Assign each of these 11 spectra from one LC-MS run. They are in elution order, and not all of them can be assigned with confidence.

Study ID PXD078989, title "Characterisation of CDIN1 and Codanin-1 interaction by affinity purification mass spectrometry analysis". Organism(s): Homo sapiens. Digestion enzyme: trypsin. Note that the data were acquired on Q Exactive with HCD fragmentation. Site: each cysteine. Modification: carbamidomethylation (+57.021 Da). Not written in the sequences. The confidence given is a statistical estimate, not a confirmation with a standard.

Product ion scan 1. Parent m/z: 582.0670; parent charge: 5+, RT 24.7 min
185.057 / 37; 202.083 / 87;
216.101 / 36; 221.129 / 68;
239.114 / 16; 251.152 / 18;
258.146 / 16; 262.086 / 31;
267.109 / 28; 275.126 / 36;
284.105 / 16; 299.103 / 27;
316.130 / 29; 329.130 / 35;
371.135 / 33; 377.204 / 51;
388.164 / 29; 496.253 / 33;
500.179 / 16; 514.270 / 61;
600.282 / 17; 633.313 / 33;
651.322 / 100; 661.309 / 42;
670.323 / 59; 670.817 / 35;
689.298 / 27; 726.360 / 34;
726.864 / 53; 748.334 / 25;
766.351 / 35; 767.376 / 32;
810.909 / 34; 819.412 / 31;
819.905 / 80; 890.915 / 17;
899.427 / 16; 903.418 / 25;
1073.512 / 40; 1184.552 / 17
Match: SNWEAGNTFTCSVLHEGLHN(+0.98)HHTEK - 98%
Neutral mass: 2905.299 Da; Order taken from the database: S1-N2, E4-T10, S12-V13, H15-E16, G17-L18, T23-K25
Matched peaks: 185.057 b2-NH3, 202.083 b2, 239.114 int. HT, 251.152 int. LH, 258.146 y2-H2O, 262.086 int. TC, 267.109 int. HE, 275.126 int. HH, 316.130 int. WE, 371.135 b3-NH3, 377.204 y3, 388.164 b3, 496.253 y4-H2O, 500.179 b4-NH3, 514.270 y4, 600.282 y15^3, 633.313 y5-H2O, 651.322 y5, 661.309 y11-H2O^2, 670.323 y11^2, 726.864 y12^2, 748.334 y6-H2O, 766.351 y6, 767.376 y13-H2O^2, 810.909 y14-H2O^2, 819.905 y14^2, 890.915 y15-H2O^2, 903.418 y7, 1073.512 y9, 1184.552 y10-H2O

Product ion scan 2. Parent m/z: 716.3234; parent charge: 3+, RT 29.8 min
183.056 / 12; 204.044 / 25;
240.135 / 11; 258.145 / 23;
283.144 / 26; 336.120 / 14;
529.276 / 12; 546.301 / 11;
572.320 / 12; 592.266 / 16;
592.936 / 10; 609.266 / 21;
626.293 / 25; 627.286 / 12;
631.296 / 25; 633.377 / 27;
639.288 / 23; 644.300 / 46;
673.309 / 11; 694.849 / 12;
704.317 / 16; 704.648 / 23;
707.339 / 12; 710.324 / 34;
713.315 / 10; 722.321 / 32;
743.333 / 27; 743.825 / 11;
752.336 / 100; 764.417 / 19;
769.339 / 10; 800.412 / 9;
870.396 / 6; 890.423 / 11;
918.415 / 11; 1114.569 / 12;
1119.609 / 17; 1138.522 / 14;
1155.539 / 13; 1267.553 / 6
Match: EKDRDPEAQFEMPYVVR plus a calcium ion in place of two protons (+37.947 Da), site not determined - 40%
Neutral mass: 2145.948 Da
Matched peaks: 240.135 b2-H2O, 258.145 b2, 529.276 b4, 592.266 y14^3, 626.293 b5-H2O, 633.377 y5, 639.288 y10^2, 644.300 b5, 673.309 y16^3, 710.324 precursor-H2O^3, 743.333 y12-H2O^2, 743.825 y12-NH3^2, 752.336 y12^2, 764.417 y6, 870.396 b7

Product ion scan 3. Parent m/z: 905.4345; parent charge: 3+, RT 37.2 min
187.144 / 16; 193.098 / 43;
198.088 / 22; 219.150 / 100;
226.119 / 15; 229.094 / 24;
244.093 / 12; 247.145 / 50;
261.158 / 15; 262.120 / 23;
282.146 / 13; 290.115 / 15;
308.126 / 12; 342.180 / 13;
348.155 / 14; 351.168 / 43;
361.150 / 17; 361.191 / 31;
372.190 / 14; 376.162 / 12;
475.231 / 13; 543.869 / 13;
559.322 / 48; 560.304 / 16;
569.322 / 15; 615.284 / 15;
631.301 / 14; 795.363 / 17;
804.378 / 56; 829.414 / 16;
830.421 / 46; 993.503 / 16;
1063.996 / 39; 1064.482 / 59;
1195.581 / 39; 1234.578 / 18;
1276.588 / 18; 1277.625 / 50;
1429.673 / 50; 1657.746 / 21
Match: VFNNIGADLLTGSESENKEDGLQNK and a sodium ion in place of a proton (+21.982 Da), position not fixed by the fragments - 40%
Neutral mass: 2713.282 Da
Matched peaks: 219.150 a2, 244.093 int. GAD, 247.145 b2, 261.158 y2, 342.180 int. NNI, 361.191 b3, 372.190 y3-NH3, 376.162 int. FNN, 475.231 b4, 559.322 y5, 631.301 y11^2, 1063.996 y20^2, 1234.578 y23^2, 1657.746 y15

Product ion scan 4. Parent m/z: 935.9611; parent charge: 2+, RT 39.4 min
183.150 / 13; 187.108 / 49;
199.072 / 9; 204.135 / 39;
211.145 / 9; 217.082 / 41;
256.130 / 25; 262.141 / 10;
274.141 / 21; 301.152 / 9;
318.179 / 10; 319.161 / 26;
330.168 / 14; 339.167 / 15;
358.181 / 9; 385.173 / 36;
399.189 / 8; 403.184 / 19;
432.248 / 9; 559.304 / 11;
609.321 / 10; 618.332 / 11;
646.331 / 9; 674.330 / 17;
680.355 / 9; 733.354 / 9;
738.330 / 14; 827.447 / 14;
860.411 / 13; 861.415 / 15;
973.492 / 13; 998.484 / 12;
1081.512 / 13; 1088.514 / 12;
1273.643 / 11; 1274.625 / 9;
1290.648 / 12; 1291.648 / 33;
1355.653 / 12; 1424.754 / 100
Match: SVSELPIM(+15.99)HQDWLN(+0.98)GK - 95%
Neutral mass: 1869.908 Da; Order taken from the database: S1-V2, P6-M8, G15-K16
Matched peaks: 187.108 b2, 204.135 y2, 256.130 b3-H2O, 274.141 b3, 301.152 y3-H2O, 319.161 y3, 330.168 int. SEL, 358.181 int. PIM(+15.99), 385.173 b4-H2O, 403.184 b4, 432.248 y4, 618.332 y5, 733.354 y6, 738.330 int. PIM(+15.99)HQD, 861.415 y7, 998.484 y8, 1081.512 y9-CH4SO, 1291.648 y11-CH4SO, 1355.653 y11

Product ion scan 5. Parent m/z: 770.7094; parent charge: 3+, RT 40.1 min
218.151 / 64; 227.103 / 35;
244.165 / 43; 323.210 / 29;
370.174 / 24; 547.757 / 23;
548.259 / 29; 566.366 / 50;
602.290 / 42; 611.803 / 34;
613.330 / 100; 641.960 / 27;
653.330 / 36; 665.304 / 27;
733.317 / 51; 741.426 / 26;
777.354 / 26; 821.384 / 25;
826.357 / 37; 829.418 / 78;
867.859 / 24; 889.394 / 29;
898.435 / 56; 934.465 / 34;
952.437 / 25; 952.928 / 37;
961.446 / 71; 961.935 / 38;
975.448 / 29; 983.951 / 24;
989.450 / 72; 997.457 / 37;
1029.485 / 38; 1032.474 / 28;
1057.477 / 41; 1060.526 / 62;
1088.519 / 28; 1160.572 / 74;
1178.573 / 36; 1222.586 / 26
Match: VSSGRDLNCVPEIADTLGAVAK and a calcium ion in place of two protons (+37.947 Da), position not fixed by the fragments - 40%
Neutral mass: 2309.106 Da
Matched peaks: 218.151 y2, 602.290 b6, 611.803 y12^2, 733.317 b13^2, 826.357 b15^2, 829.418 b8, 952.928 b18-H2O^2, 961.935 b18^2, 989.450 b9, 997.457 b19^2, 1060.526 a10, 1088.519 b10

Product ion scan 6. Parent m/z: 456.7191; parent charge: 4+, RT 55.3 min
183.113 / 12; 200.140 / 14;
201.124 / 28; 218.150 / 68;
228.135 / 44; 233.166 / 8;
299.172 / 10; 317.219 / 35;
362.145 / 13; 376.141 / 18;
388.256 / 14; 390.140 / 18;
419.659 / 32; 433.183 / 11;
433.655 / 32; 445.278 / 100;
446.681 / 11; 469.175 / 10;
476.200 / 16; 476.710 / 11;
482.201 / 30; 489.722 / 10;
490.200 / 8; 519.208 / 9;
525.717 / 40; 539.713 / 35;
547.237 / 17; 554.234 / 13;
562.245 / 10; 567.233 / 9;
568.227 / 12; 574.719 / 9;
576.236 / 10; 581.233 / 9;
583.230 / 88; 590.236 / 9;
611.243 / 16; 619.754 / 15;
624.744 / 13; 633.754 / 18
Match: DLNCVPEIADTLGAVAK, carrying a calcium ion in place of two protons (+37.947 Da) at an undetermined site - 40%
Neutral mass: 1822.847 Da
Matched peaks: 200.140 y2-H2O, 201.124 y2-NH3, 218.150 y2, 228.135 int. GAV, 299.172 int. GAVA, 317.219 y3, 388.256 y4, 445.278 y5

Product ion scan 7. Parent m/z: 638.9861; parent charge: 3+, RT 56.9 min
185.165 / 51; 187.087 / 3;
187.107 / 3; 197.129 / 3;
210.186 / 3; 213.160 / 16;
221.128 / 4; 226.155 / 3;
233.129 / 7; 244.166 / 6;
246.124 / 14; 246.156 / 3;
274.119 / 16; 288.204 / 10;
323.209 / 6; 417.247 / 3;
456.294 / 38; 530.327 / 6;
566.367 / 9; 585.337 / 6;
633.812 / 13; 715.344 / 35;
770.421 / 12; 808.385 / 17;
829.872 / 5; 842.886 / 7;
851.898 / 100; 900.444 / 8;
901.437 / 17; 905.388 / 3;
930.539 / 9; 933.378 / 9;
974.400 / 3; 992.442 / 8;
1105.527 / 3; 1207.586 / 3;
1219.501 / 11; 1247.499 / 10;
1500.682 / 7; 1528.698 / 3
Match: LVSWYTLMEGQEPIAR plus a sodium ion in place of a proton (+21.982 Da), site not determined - 90%
Neutral mass: 1913.936 Da
Matched peaks: 185.165 a2, 187.107 int. VS, 213.160 b2, 246.124 int. SW-CO, 246.156 y2, 274.119 int. SW, 456.294 y4, 585.337 y5, 633.812 y11^2, 715.344 y12^2, 770.421 y7, 808.385 y13^2, 842.886 y14-H2O^2, 851.898 y14^2, 901.437 y15^2

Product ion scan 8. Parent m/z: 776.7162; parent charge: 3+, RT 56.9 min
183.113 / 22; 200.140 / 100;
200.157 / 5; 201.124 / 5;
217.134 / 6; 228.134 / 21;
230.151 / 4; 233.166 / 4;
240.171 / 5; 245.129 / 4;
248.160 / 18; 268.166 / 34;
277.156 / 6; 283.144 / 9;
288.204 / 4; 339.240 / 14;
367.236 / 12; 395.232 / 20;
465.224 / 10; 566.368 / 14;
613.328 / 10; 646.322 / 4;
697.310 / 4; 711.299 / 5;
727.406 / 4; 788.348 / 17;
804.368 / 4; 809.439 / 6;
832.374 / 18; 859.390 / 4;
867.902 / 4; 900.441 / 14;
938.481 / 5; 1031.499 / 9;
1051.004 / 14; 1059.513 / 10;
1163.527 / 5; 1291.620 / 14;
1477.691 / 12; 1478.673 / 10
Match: NLPGLVQEGEPFSEEATLFTK with a sodium ion in place of a proton (+21.982 Da); the site is not settled - 40%
Neutral mass: 2327.127 Da
Matched peaks: 200.140 a2, 217.134 int. PF-CO, 228.134 b2, 230.151 y2-H2O, 245.129 int. PF, 248.160 y2, 268.166 int. LPG, 367.236 int. PGLV, 395.232 y3, 646.322 y11^2, 809.439 y7, 859.390 y15-NH3^2, 867.902 y15^2, 1051.004 y19^2, 1291.620 y11, 1477.691 y13

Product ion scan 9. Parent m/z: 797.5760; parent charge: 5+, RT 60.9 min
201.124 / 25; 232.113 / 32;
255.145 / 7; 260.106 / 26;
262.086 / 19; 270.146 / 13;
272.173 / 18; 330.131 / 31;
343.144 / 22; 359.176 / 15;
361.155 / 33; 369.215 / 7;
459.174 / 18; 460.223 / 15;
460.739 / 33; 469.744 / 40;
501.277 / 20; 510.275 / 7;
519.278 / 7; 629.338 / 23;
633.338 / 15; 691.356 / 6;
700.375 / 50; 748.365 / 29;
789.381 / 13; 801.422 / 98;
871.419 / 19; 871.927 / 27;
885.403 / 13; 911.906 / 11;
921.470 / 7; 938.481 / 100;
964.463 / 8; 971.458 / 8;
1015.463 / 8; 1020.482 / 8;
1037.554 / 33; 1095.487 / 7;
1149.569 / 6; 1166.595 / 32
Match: VTCVVVDISKDDPEVQFSWFVDDVEVHTAQTQPR + a calcium ion in place of two protons (+37.947 Da) (site open) - 40%
Neutral mass: 3982.844 Da
Matched peaks: 201.124 b2, 232.113 int. CV-CO, 255.145 y2-NH3, 260.106 int. CV, 262.086 int. TC, 272.173 y2, 330.131 int. VDD, 343.144 b3-H2O, 359.176 int. CVV, 361.155 b3, 459.174 int. DDVE, 460.223 b4, 460.739 y8-H2O^2, 469.744 y8^2, 501.277 y4, 510.275 y9-H2O^2, 519.278 y9^2, 629.338 y5, 633.338 y11^2, 700.375 y6, 748.365 y13^2, 789.381 y14-NH3^2, 801.422 y7, 871.419 y15^2, 871.927 y15^2 M+1, 911.906 b16^2, 938.481 y8, 964.463 y16^2, 1037.554 y9, 1095.487 b28^3, 1149.569 y10-NH3, 1166.595 y10

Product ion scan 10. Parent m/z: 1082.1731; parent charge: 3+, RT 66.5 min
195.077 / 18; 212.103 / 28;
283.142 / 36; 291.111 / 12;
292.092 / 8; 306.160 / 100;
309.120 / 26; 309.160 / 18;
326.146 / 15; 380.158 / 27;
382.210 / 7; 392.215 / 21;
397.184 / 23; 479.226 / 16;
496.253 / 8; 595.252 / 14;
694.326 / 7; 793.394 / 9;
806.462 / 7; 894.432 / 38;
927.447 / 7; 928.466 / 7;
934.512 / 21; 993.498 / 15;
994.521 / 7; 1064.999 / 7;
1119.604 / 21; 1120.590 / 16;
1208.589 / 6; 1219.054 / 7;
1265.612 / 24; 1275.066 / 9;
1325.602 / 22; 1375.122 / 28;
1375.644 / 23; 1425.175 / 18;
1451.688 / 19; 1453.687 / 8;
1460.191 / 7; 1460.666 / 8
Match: NPNAVVTLENWQFEEWGSQVTVVSSDMR and a sodium ion in place of a proton (+21.982 Da), position not fixed by the fragments - 90%
Neutral mass: 3243.497 Da
Matched peaks: 195.077 b2-NH3, 212.103 b2, 283.142 int. PNA, 306.160 y2, 309.120 b3-NH3, 326.146 b3, 380.158 b4-NH3, 382.210 int. PNAV, 397.184 b4, 479.226 b5-NH3, 496.253 b5, 595.252 y5, 694.326 y6, 793.394 y7, 894.432 y8, 993.498 y9, 1208.589 y11, 1265.612 y12, 1275.066 y21^2, 1325.602 y22^2, 1375.122 y23^2, 1451.688 y13, 1460.191 y25^2

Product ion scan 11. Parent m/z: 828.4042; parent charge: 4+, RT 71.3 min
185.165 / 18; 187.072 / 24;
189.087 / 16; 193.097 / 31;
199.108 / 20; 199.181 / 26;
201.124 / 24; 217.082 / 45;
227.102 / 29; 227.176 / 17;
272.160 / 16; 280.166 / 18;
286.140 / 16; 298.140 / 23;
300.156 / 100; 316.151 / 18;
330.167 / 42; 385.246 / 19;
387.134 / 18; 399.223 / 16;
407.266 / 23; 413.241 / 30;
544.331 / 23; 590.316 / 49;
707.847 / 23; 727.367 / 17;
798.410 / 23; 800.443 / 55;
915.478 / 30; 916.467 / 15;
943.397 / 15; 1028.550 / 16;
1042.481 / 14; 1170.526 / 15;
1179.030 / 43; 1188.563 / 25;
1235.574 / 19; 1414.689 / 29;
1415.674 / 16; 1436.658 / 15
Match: ADIIVSELLGSFADNELSPECLDGAQHFLK, carrying a sodium ion in place of a proton (+21.982 Da) at an undetermined site - 40%
Neutral mass: 3309.588 Da
Matched peaks: 187.072 b2, 189.087 int. SE-CO, 199.108 int. PE-CO, 199.181 int. II-CO, 201.124 int. LS, 217.082 int. SE, 227.102 int. PE, 227.176 int. II, 272.160 a3, 286.140 int. LDG, 298.140 int. VSE-H2O, 300.156 b3, 316.151 int. VSE, 330.167 int. SEL, 385.246 a4, 387.134 int. PEC, 407.266 y3, 413.241 b4, 544.331 y4, 707.847 y12^2, 800.443 y7, 915.478 y8, 1028.550 y9, 1170.526 y21-NH3^2, 1179.030 y21^2, 1235.574 y22^2, 1414.689 y12